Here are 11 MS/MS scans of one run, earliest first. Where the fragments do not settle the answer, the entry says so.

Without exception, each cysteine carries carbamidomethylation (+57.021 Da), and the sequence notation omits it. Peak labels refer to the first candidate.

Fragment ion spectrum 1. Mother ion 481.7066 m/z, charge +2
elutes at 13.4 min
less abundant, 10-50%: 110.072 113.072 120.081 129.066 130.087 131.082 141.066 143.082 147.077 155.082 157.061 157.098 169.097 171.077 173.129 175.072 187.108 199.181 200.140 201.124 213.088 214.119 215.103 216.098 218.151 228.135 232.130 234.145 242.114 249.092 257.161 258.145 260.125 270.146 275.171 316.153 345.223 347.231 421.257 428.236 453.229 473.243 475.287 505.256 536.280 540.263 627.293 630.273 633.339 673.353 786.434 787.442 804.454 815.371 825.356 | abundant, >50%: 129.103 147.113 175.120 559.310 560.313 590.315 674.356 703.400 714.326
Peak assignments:
y1 +R: 175.120
y3 +MF: 453.229
y4 +S: 540.263
y5 +S: 627.293
y6 +S: 714.326
y7 +T: 815.371
b2 +M(+15.99)T: 249.092
immonium F: 120.081
Rank 1: M(+15.99)TSSSMFR 90%
Mods: oxidation on M1; Calculated monoisotopic mass: 961.3997 Da; Organism: Danio rerio; Observed mass: 961.399 Da; Order taken from the database: M6-F7

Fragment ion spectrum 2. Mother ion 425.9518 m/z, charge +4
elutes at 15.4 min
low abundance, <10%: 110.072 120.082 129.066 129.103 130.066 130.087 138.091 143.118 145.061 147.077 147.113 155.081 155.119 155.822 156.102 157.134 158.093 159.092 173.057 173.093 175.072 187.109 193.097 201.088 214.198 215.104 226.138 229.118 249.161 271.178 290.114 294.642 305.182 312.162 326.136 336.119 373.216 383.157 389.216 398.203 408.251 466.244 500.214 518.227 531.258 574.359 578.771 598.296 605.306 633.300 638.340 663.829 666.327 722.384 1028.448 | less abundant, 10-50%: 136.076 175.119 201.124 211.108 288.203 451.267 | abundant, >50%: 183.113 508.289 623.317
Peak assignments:
y1 +K: 147.113
y5: 598.296
y8 +EDW: 1028.448
y9 2+ +K: 578.771
y11 2+ +GL: 663.829
b2 +AE: 201.088
y1-H2O: 129.103
y1-NH3: 130.087
y4-NH3: 466.244
a2: 173.093
immonium H: 110.072
immonium W: 159.092
Rank 1: AESSGLKEDWDQAHK 90%
Mods: none; Calculated monoisotopic mass: 1699.7802 Da; Organism: Danio rerio; Observed mass: 1699.778 Da; Order taken from the database: A1-E2, G5-L6, E8-W10, D11-H14

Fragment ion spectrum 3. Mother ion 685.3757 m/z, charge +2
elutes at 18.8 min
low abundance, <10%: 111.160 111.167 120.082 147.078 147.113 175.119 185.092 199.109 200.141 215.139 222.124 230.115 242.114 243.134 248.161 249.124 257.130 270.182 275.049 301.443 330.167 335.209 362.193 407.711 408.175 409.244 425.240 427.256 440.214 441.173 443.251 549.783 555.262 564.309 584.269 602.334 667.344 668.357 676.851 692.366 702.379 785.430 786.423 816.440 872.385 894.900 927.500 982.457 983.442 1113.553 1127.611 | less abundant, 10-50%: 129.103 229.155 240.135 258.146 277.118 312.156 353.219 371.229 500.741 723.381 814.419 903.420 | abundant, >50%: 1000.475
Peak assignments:
y1 +K: 147.113
y5: 602.334
y7 +PD: 814.419
y7 2+: 407.711
y8 +L: 927.500
y10 +SI: 1127.611
y10 2+: 564.309
b2 +IE: 243.134
b3 +S: 330.167
b4 +I: 443.251
y1-H2O: 129.103
b3-H2O: 312.156
b4-H2O: 425.240
a2: 215.139
p-NH3 2+: 676.851
Rank 1: IESILPDGQNRK 99%
Mods: none; Calculated monoisotopic mass: 1368.7361 Da; Organism: Danio rerio; Observed mass: 1368.737 Da; Order taken from the database: I1-E2, P6-D7, G8-R11
Likely co-fragmented peptide: EKIPPNWEETK (2+, m/z 685.85): y2 248.161, b2 258.146, b3 371.229, y7 903.420, y8 1000.475, y9 1113.553

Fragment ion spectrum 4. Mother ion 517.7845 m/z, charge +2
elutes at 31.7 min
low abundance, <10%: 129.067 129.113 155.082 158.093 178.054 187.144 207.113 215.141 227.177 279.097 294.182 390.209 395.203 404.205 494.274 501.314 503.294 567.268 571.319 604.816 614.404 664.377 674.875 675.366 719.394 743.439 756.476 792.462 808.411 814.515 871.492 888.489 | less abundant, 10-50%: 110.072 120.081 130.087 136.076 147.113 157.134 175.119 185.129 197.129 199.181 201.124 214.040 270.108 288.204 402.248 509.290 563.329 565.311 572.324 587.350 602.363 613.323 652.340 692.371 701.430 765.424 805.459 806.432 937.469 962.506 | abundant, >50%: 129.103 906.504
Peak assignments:
y1 +R: 175.119
y4 +GAV: 402.248
y5 +V: 501.314
y6 +L: 614.404
y8 +AA: 756.476
y9 +D: 871.492
b2 +YD: 279.097
y1-NH3: 158.093
immonium R: 129.113
immonium Y: 136.076
Rank 1: YDAALVGAVR 90%
Mods: none; Calculated monoisotopic mass: 1033.5556 Da; Organism: Danio rerio; Observed mass: 1033.554 Da; Order taken from the database: G7-V9

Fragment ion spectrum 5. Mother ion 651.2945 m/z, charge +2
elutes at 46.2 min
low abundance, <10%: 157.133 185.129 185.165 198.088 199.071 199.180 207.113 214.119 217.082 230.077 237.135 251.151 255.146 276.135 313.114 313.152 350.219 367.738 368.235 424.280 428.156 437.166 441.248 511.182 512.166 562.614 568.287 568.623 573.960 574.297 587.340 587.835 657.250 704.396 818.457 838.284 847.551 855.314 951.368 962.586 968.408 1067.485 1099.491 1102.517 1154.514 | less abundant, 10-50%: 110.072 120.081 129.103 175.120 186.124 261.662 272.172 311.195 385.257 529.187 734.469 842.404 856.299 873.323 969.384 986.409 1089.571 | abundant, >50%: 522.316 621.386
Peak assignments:
y9: 1067.485
y10 +S: 1154.514
y1-H2O: 129.103
a2: 207.113
immonium F: 120.081
Rank 1: FSGSEGEWFQK 60%
Observed mass: 1300.574 Da

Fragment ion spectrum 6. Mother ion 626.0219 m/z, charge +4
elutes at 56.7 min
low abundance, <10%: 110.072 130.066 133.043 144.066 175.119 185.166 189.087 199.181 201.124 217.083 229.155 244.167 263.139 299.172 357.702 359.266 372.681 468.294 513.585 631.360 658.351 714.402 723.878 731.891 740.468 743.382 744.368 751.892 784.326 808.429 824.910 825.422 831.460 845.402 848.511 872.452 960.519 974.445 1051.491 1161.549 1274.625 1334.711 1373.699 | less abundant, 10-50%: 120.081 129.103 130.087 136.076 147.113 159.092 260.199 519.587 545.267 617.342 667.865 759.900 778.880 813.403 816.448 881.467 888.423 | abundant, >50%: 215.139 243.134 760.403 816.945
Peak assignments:
y1 +K: 147.113
y8: 888.423
y9 +Y: 1051.491
y14 2+: 845.402
y1-H2O: 129.103
y1-NH3: 130.087
y7-H2O: 813.403
immonium H: 110.072
immonium F: 120.081
immonium C(cam): 133.043
immonium Y: 136.076
Rank 1: SDCPHSQCLFAFYGGETPYHK 60%
Observed mass: 2500.058 Da

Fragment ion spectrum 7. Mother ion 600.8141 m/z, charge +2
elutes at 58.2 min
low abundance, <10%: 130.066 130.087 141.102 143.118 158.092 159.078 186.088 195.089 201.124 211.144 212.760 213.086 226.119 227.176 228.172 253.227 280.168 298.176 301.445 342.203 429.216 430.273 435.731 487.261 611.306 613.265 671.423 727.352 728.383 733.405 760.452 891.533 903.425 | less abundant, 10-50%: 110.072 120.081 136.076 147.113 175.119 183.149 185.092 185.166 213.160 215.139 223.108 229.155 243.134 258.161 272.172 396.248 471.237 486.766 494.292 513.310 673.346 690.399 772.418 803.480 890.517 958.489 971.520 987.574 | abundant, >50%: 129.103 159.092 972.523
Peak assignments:
y1 +R: 175.119
y2 +P: 272.172
y4 +QI: 513.310
y5 +C: 673.346
y6 +V: 772.418
y7 +W: 958.489
b2 +LE: 243.134
b3 +W: 429.216
y1-NH3: 158.092
y7-NH3 2+: 471.237
a2: 215.139
immonium W: 159.092
Rank 1: LEWVCQIPR 99%
Mods: only the fixed ones; Calculated monoisotopic mass: 1199.6121 Da; Organism: Danio rerio; Observed mass: 1199.614 Da; Order taken from the database: L1-E2, Q6-I7

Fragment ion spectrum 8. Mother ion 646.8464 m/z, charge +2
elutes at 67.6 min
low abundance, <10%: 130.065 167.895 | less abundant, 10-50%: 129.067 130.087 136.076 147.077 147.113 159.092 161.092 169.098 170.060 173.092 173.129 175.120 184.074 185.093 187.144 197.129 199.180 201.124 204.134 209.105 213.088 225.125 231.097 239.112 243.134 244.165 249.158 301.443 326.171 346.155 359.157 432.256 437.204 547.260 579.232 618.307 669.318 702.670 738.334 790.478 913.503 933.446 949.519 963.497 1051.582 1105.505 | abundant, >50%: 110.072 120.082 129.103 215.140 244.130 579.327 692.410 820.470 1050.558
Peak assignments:
y1 +R: 175.120
y4 +SGL: 432.256
y5 +F: 579.327
y6 +I: 692.410
y7 +Q: 820.470
y8 +E: 949.519
y9 +T: 1050.558
b2 +EL: 243.134
b2-H2O: 225.125
b3-H2O: 326.171
a2: 215.140
int. TE-H2O: 213.088
int. TE: 231.097
int. TEQ: 359.157
immonium F: 120.082
Rank 1: ELTEQIFSGLR 99%
Mods: none; Calculated monoisotopic mass: 1291.6772 Da; Organism: Danio rerio; Observed mass: 1291.678 Da; Order taken from the database: E1-L2, S8-L10

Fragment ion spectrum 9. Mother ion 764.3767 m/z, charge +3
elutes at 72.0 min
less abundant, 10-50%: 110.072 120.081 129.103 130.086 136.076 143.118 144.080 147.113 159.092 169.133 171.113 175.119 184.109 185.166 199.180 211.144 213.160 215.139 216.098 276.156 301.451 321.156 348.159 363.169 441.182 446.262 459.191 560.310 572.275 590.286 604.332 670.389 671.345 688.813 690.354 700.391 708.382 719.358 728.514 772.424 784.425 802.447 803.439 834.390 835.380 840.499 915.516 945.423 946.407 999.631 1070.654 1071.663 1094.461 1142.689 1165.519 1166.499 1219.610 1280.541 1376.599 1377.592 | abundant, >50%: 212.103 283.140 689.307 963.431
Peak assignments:
y1 +K: 147.113
y2 +E: 276.156
y4 +GL: 446.262
y6 +GT: 604.332
y7 +D: 719.358
y8 +D: 834.390
y9 +E: 963.431
y10 +M: 1094.461
y11 +A: 1165.519
y13 +PN: 1376.599
y13 2+: 688.813
b5: 590.286
b7 +VL: 802.447
b8 +L: 915.516
y1-H2O: 129.103
y1-NH3: 130.086
y9-H2O: 945.423
y9-NH3: 946.407
b4-H2O: 459.191
b5-H2O: 572.275
b6-H2O: 671.345
b7-H2O: 784.425
a2: 215.139
int. GL-CO: 143.118
int. GL: 171.113
int. PN-CO: 184.109
int. LV-CO: 185.166
int. LP: 211.144
int. PN: 212.103
int. LV: 213.160
int. GTG: 216.098
int. PNA: 283.140
int. LSM(+15.99): 348.159
y13 isotope: 1377.592
Rank 1: ELSM(+15.99)LVLLPNAMEDDGTGLEK 99%
Mods: oxidation on M4; Calculated monoisotopic mass: 2290.1073 Da; Organism: Danio rerio; Observed mass: 2290.108 Da; Order taken from the database: E1-L5, V6-L7, P9-N10, G16-T17, G18-L19

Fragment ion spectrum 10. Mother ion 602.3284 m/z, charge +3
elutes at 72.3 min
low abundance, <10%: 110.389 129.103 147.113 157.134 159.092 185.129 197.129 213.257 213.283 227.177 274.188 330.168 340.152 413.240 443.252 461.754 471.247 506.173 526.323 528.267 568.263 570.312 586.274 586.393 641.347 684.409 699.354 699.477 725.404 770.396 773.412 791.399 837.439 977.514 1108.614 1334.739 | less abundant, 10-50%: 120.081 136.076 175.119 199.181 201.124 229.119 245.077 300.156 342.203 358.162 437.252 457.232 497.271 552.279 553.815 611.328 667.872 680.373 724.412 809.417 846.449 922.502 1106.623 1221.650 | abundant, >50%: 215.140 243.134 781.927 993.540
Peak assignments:
y1 +R: 175.119
y2 +V: 274.188
y3 +Y: 437.252
y4 +D: 552.279
y5 +K: 680.373
y6 +E: 809.417
y7 +L: 922.502
y7 2+: 461.754
y8 +A: 993.540
y8 2+: 497.271
y9 +L: 1106.623
y9 2+: 553.815
y10 +D: 1221.650
y10 2+: 611.328
y11 +L: 1334.739
y11 2+: 667.872
y12 2+ +L: 724.412
y13 2+ +D: 781.927
y14 2+ +E: 846.449
b2 +LE: 243.134
b3 +D: 358.162
b4 +L: 471.247
b6 +LD: 699.354
y6-H2O: 791.399
y13-NH3 2+: 773.412
y14-H2O 2+: 837.439
b3-H2O: 340.152
a2: 215.140
a3: 330.168
a4: 443.252
int. LA-CO: 157.134
int. LA: 185.129
int. LL-CO: 199.181
int. DL-CO: 201.124
int. LL: 227.177
int. DL: 229.119
int. ED: 245.077
int. DLA: 300.156
int. DLL: 342.203
int. LDLA: 413.240
int. DLLD: 457.232
immonium Y: 136.076
Rank 1: LEDLLDLALEKDYVR 99%
Mods: none; Calculated monoisotopic mass: 1803.9618 Da; Organism: Danio rerio; Observed mass: 1803.963 Da; Order taken from the database: none

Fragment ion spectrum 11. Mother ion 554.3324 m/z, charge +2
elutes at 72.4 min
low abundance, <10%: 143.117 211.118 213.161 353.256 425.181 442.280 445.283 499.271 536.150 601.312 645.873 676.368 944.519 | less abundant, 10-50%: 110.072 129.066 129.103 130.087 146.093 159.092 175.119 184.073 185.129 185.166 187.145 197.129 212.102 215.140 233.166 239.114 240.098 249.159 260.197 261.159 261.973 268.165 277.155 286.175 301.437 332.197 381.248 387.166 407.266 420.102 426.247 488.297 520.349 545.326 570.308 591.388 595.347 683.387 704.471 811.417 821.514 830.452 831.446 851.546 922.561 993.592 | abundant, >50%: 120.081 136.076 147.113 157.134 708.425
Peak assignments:
y1 +K: 147.113
y2 +I: 260.197
y3 +F: 407.266
y4 +L: 520.349
y5 +A: 591.388
y6 +L: 704.471
y7 +F: 851.546
y1-H2O: 129.103
y1-NH3: 130.087
b2-H2O: 239.114
b2-NH3: 240.098
b3-NH3: 387.166
b4-H2O: 499.271
b5-H2O: 570.308
b6-H2O: 683.387
b7-H2O: 830.452
b7-NH3: 831.446
b8-NH3: 944.519
p-H2O 2+: 545.326
int. FLA: 332.197
int. FLAL: 445.283
immonium F: 120.081
Rank 1: QQFLALFIK 99%
Mods: none; Calculated monoisotopic mass: 1106.6488 Da; Organism: Danio rerio; Observed mass: 1106.650 Da; Order taken from the database: none
Likely co-fragmented peptide: IATLISTFLK (2+, m/z 553.84): b2 185.129, b3 286.175, y5 595.347, y6 708.425, y7 821.514, y8 922.561

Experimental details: The specimen is from Danio rerio. The sample: material: gastrointestinal tract. Enzyme used for proteolysis: trypsin. Spectra from Q Exactive HF, fragmentation method HCD.